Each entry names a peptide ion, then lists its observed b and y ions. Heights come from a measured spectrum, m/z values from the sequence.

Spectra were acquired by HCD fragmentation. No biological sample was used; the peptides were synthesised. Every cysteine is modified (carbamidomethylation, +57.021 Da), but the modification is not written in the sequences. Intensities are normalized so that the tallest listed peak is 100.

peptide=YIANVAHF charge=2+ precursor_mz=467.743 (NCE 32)
166.086;13 [y1]
277.155;20 [b2]
303.145;100 [y2]
348.192;3 [b3]
374.182;31 [y3]
473.251;10 [y4]
587.294;13 [y5]
658.331;81 [y6]
771.415;13 [y7]

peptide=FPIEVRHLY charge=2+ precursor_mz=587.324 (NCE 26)
182.081;3 [y1]
245.128;15 [b2]
295.165;6 [y2]
358.213;4 [b3]
432.224;2 [y3]
440.245;8 [b7 2+]
465.264;10 [y7 2+]
487.255;5 [b4]
496.787;32 [b8 2+]
513.790;100 [y8 2+]
586.324;2 [b5]
588.325;6 [y4]
687.394;12 [y5]
742.425;3 [b6]
816.436;26 [y6]
879.484;8 [b7]
929.520;33 [y7]
1026.573;7 [y8]

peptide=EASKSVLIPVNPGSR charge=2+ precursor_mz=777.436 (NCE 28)
416.214;10 [b4]
503.246;6 [b5]
530.268;3 [y5]
602.314;10 [b6]
633.880;5 [y12 2+]
677.396;5 [y13 2+]
712.915;2 [y14 2+]
715.398;11 [b7]
726.389;100 [y7]
828.483;24 [b8]
839.473;27 [y8]
952.557;30 [y9]
1051.626;13 [y10]
1138.658;24 [y11]

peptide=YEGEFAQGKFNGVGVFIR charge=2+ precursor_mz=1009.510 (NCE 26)
175.119;22 [y1]
288.203;10 [y2]
293.113;16 [b2]
435.271;23 [y3]
479.177;23 [b4]
591.361;40 [y5]
696.891;11 [y13 2+]
697.283;15 [b6]
747.451;25 [y7]
770.425;42 [y14 2+]
825.341;11 [b7]
834.946;8 [y15 2+]
861.494;34 [y8]
863.457;78 [y16 2+]
927.979;10 [y17 2+]
1008.562;73 [y9]
1010.458;24 [b9]
1136.657;23 [y10]
1157.526;14 [b10]
1193.679;100 [y11]
1271.569;18 [b11]
1321.738;45 [y12]
1392.775;43 [y13]
1427.659;16 [b13]
1539.843;19 [y14]
1583.749;7 [b15]

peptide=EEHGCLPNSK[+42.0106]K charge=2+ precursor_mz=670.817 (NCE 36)
147.113;21 [y1]
259.092;1 [b2]
317.218;37 [y2]
396.151;26 [b3]
404.250;30 [y3]
453.173;9 [b4]
518.293;10 [y4]
541.774;49 [y9 2+]
606.296;3 [y10 2+]
613.203;27 [b5]
615.346;100 [y5]
726.288;31 [b6]
728.430;18 [y6]
823.340;1 [b7]
888.461;12 [y7]
937.383;4 [b8]
945.482;47 [y8]
1024.415;6 [b9]
1082.541;5 [y9]
1194.521;2 [b10]

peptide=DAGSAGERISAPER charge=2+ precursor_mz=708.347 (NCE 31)
175.119;24 [y1]
187.071;3 [b2]
244.093;3 [b3]
331.125;2 [b4]
401.214;6 [y3]
414.738;10 [y7 2+]
472.251;3 [y4]
507.770;1 [y9 2+]
543.289;2 [y10 2+]
559.283;7 [y5]
586.805;1 [y11 2+]
615.315;3 [y12 2+]
650.834;100 [y13 2+]
672.367;5 [y6]
744.327;3 [b8]
857.411;1 [b9]
944.443;2 [b10]
1015.480;9 [b11]
1241.576;13 [b13]

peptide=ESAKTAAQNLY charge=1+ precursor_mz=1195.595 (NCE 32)
217.082;4 [b2]
288.119;15 [b3]
409.208;6 [y3]
416.214;51 [b4]
517.262;82 [b5]
537.267;15 [y4]
588.299;100 [b6]
659.336;71 [b7]
780.389;8 [y7]
787.394;66 [b8]
901.437;57 [b9]
908.484;23 [y8]
1014.521;54 [b10]